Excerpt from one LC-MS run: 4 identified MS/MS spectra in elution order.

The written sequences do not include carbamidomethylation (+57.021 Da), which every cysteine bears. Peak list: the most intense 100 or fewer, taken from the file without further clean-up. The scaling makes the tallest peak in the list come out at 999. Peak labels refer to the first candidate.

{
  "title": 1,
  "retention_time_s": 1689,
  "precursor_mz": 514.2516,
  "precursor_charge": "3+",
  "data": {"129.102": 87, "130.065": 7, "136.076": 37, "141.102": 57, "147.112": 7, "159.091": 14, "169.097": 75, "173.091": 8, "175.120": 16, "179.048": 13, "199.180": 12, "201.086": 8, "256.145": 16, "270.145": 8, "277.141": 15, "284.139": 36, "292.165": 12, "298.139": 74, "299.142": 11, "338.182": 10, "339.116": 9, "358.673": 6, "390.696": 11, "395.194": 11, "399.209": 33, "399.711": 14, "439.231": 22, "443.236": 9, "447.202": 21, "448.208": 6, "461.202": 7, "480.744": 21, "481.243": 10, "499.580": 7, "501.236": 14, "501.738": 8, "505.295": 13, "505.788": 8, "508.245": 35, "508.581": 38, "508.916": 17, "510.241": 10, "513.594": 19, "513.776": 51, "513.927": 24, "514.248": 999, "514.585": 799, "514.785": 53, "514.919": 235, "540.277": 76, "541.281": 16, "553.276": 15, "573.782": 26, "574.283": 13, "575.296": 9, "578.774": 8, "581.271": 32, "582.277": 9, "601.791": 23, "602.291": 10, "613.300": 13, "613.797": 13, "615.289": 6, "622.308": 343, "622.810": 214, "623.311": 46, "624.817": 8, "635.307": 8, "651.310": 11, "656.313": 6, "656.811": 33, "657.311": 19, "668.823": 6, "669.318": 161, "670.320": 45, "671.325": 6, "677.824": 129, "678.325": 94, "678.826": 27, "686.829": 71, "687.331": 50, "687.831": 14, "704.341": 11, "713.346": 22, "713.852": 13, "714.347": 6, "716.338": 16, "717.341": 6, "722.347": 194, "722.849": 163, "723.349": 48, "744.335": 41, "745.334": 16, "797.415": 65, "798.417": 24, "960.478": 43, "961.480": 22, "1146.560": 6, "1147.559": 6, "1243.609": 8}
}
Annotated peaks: 514.248 [precursor³⁺] | 514.585 [precursor³⁺+i] | 622.308 [y9²⁺] | 514.919 [precursor³⁺+2i] | 622.810 [y9²⁺+i] | 722.347 [y11²⁺] | 722.849 [y11²⁺+i] | 669.318 [y5] | 677.824 [y10-H2O²⁺] | 678.325 [y10-H2O²⁺+i] | 540.277 [y4] | 169.097 [b2] | 298.139 [b3] | 686.829 [y10²⁺] | 797.415 [y6] | 141.102 [a2] | 687.331 [y10²⁺+i] | 723.349 [y11²⁺+2i] | 623.311 [y9²⁺+2i] | 670.320 [y5+i] | 960.478 [y7] | 744.335 [b6] | 508.581 [precursor-NH3³⁺] | 136.076 [Y immonium] | 284.139 [internal PW] | 508.245 [precursor-H2O³⁺] | 399.209 [y6²⁺] | 581.271 [b5] | 678.826 [y10-H2O²⁺+2i] | 573.782 [y8²⁺] | 798.417 [y6+i] | 713.346 [y11-H2O²⁺] | 439.231 [y3] | 961.480 [y7+i] | 480.744 [y7²⁺] | 447.202 [internal PWY] | 508.916 [precursor-NH3³⁺+i] | 541.281 [y4+i] | 716.338 [a6] | 745.334 [b6+i] | 256.145 [internal PW-CO] | 175.120 [y1] | 553.276 [a5] | 159.091 [W immonium] | 399.711 [y6²⁺+i] | 687.831 [y10²⁺+2i] | 501.236 [b8²⁺] | 713.852 [y11-H2O²⁺+i] | 613.300 [y9-H2O²⁺] | 574.283 [y8²⁺+i] | 613.797 [y9-H2O²⁺+i] | 292.165 [internal YK] | 651.310 [y5-H2O] | 704.341 [internal PWYKE] | 299.142 [b3+i] | 390.696 [y6-NH3²⁺] | 395.194 [b4] | 481.243 [y7²⁺+i] | 338.182 [y2] | 582.277 [b5+i] | 575.296 [internal PWYK] | 1243.609 [y9] | 201.086 [internal AE] | 270.145 [a3] | 501.738 [b8²⁺+i] | 173.091 [internal AE-CO] | 1147.559 [y8+i] | 717.341 [a6+i] | 671.325 [y5+2i] | 1146.560 [y8] | 448.208 [internal PWY+i]
Candidate peptides:
1. PAEPWYKETTYR (prob. 0.99)
Share of listed intensity explained: 91%

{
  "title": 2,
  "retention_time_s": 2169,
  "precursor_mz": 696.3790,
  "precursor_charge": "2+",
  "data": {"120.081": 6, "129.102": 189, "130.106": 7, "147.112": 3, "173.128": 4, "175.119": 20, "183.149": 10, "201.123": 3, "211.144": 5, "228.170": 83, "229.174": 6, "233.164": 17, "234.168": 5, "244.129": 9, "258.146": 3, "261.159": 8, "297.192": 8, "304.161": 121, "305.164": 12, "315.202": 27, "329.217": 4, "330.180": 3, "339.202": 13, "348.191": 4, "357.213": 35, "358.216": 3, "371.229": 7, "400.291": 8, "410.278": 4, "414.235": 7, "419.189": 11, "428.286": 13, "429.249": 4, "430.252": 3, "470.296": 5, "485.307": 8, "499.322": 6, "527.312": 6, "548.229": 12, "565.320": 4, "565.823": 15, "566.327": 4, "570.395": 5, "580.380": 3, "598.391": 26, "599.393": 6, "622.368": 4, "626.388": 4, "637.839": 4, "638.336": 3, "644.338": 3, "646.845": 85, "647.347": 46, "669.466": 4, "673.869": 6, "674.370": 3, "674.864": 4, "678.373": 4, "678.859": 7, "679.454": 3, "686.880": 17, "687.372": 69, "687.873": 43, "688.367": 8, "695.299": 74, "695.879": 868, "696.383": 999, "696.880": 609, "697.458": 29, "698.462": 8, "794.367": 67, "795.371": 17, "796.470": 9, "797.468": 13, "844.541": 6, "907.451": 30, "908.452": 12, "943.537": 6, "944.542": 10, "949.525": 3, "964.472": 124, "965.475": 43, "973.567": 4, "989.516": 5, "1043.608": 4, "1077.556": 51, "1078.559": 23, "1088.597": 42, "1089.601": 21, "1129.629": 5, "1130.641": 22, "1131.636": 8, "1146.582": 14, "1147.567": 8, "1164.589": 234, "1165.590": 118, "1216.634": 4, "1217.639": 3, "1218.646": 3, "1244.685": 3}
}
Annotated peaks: 696.383 [precursor²⁺] | 696.880 [precursor²⁺+i] | 1164.589 [y10] | 964.472 [y8] | 304.161 [y2] | 1165.590 [y10+i] | 646.845 [y11²⁺] | 228.170 [b2] | 687.372 [precursor-H2O²⁺] | 794.367 [y6] | 1077.556 [y9] | 647.347 [y11²⁺+i] | 965.475 [y8+i] | 687.873 [precursor-H2O²⁺+i] | 1088.597 [b10] | 907.451 [y7] | 315.202 [b3] | 598.391 [b6] | 1078.559 [y9+i] | 1089.601 [b10+i] | 175.119 [y1] | 795.371 [y6+i] | 1146.582 [y10-H2O] | 428.286 [b4] | 305.164 [y2+i] | 548.229 [y4] | 908.452 [y7+i] | 419.189 [y3] | 485.307 [b5] | 1147.567 [y10-NH3] | 297.192 [b3-H2O] | 400.291 [a4] | 371.229 [internal SLGL] | 599.393 [b6+i] | 229.174 [b2+i] | 120.081 [F immonium] | 211.144 [b2-NH3] | 570.395 [a6] | 637.839 [y11-H2O²⁺] | 973.567 [b9] | 329.217 [internal KSL] | 410.278 [b4-H2O] | 173.128 [internal SL-CO] | 580.380 [b6-H2O] | 679.454 [b7-H2O] | 638.336 [y11-H2O²⁺+i] | 201.123 [internal SL] | 258.146 [internal SLG]
Candidate peptides:
1. VKSLGLVFEDER (prob. 0.99)
Share of listed intensity explained: 67%
Probably co-isolated: FISVFPRTPPTK/2 at m/z 695.40, with 147.112 [y1] | 261.159 [b2] | 348.191 [b3] | 796.470 [y7] | 943.537 [y8] | 1129.629 [y10]

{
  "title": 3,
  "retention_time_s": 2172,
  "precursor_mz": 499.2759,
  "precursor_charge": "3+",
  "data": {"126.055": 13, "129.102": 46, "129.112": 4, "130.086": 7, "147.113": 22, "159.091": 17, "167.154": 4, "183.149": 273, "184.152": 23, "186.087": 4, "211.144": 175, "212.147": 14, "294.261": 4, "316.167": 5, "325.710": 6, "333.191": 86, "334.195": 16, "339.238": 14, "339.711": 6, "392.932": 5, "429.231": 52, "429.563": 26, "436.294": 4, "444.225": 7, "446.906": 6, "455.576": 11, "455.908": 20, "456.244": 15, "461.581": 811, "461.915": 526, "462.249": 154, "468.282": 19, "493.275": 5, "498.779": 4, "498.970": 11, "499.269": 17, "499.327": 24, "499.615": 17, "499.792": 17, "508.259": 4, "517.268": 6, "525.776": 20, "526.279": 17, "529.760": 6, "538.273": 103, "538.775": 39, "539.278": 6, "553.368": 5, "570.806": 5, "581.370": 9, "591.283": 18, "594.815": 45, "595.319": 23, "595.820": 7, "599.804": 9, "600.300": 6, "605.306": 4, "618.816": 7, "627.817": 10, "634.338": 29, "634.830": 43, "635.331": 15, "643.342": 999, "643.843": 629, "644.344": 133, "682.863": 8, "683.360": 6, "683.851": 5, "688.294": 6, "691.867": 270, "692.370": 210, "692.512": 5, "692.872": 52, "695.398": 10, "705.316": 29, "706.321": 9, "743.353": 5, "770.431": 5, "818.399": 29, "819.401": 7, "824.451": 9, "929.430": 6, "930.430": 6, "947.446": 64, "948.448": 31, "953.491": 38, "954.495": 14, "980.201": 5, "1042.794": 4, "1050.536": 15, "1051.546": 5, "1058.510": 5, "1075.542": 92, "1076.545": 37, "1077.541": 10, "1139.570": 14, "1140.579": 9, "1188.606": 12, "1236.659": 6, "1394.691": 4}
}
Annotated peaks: 643.342 [y10²⁺] | 461.581 [y11³⁺] | 643.843 [y10²⁺+i] | 461.915 [y11³⁺+i] | 183.149 [a2] | 691.867 [y11²⁺] | 692.370 [y11²⁺+i] | 211.144 [b2] | 462.249 [y11³⁺+2i] | 644.344 [y10²⁺+2i] | 538.273 [y8²⁺] | 1075.542 [y8] | 333.191 [y2] | 947.446 [y7] | 429.231 [y10³⁺] | 692.872 [y11²⁺+2i] | 129.102 [y1-H2O] | 594.815 [y9²⁺] | 634.830 [y10-NH3²⁺] | 538.775 [y8²⁺+i] | 1076.545 [y8+i] | 948.448 [y7+i] | 705.316 [y5] | 634.338 [y10-H2O²⁺] | 818.399 [y6] | 429.563 [y10³⁺+i] | 184.152 [a2+i] | 595.319 [y9²⁺+i] | 147.113 [y1] | 468.282 [internal PIKE] | 159.091 [W immonium] | 334.195 [y2+i] | 635.331 [y10-NH3²⁺+i] | 212.147 [b2+i] | 339.238 [internal PIK] | 1077.541 [y8+2i] | 706.321 [y5+i] | 682.863 [y11-H2O²⁺] | 819.401 [y6+i] | 595.820 [y9²⁺+2i] | 130.086 [y1-NH3] | 444.225 [y3-H2O] | 683.360 [y11-H2O²⁺+i] | 529.760 [y8-NH3²⁺] | 339.711 [b6²⁺] | 930.430 [y7-H2O+i] | 929.430 [y7-H2O] | 539.278 [y8²⁺+2i] | 688.294 [y5-NH3] | 316.167 [y2-NH3] | 493.275 [precursor-H2O³⁺] | 1058.510 [y8-NH3] | 436.294 [internal PPIK]
Candidate peptides:
1. LPPIKELNEEWK (prob. 0.99)
Share of listed intensity explained: 92%

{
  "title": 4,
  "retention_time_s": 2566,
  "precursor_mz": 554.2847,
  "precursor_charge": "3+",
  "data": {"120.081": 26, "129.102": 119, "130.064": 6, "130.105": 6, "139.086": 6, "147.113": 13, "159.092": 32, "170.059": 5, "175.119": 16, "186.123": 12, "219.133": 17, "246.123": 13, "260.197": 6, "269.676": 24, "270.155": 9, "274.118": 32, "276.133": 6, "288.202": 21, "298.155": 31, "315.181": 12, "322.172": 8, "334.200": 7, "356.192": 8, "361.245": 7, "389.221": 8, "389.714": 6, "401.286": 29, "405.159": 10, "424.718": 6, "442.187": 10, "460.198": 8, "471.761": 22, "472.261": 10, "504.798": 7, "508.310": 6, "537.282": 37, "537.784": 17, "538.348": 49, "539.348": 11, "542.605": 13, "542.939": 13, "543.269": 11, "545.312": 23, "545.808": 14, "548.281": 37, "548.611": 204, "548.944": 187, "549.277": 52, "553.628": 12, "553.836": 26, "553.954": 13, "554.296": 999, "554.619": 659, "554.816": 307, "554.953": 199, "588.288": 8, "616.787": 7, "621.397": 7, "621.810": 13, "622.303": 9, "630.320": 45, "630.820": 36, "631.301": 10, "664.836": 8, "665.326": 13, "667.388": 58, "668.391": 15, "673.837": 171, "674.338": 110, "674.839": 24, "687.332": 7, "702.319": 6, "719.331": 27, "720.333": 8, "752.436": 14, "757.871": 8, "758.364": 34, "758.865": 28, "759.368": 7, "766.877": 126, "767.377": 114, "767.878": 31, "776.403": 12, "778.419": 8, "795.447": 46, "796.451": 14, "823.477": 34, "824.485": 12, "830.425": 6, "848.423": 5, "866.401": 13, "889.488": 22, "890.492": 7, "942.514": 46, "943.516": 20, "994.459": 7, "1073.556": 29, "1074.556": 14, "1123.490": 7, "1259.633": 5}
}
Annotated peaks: 548.611 [precursor-NH3³⁺] | 548.944 [precursor-NH3³⁺+i] | 673.837 [y10²⁺] | 766.877 [y11²⁺] | 767.377 [y11²⁺+i] | 674.338 [y10²⁺+i] | 667.388 [y5] | 549.277 [precursor-NH3³⁺+2i] | 538.348 [y4] | 942.514 [y7] | 795.447 [y6] | 630.320 [y9²⁺] | 537.282 [y8²⁺] | 548.281 [precursor-H2O³⁺] | 630.820 [y9²⁺+i] | 758.364 [y11-NH3²⁺] | 274.118 [internal WS] | 159.092 [W immonium] | 298.155 [b2-NH3] | 767.878 [y11²⁺+2i] | 1073.556 [y8] | 401.286 [y3] | 758.865 [y11-NH3²⁺+i] | 719.331 [b5] | 120.081 [F immonium] | 269.676 [y4²⁺] | 674.839 [y10²⁺+2i] | 471.761 [y7²⁺] | 288.202 [y2] | 943.516 [y7+i] | 537.784 [y8²⁺+i] | 175.119 [y1] | 668.391 [y5+i] | 796.451 [y6+i] | 1074.556 [y8+i] | 621.810 [y9-NH3²⁺] | 866.401 [b6] | 665.326 [y10-NH3²⁺] | 246.123 [internal WS-CO] | 315.181 [b2] | 539.348 [y4+i] | 405.159 [internal SWM] | 472.261 [y7²⁺+i] | 442.187 [internal WSW-H2O] | 757.871 [y11-H2O²⁺] | 720.333 [b5+i] | 460.198 [internal WSW] | 778.419 [y6-NH3] | 588.288 [b4] | 664.836 [y10-H2O²⁺] | 389.221 [y6-H2O²⁺] | 334.200 [y5²⁺] | 759.368 [y11-NH3²⁺+2i] | 687.332 [b10²⁺] | 994.459 [b7] | 276.133 [internal FQ] | 389.714 [y6-NH3²⁺] | 1259.633 [y9]
Candidate peptides:
1. KWSWMFQEHLLR (prob. 0.99)
Share of listed intensity explained: 43%

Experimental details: Sample conditions: run type: standard. The data were collected using HCD fragmentation. These are synthetic peptides, not a digest.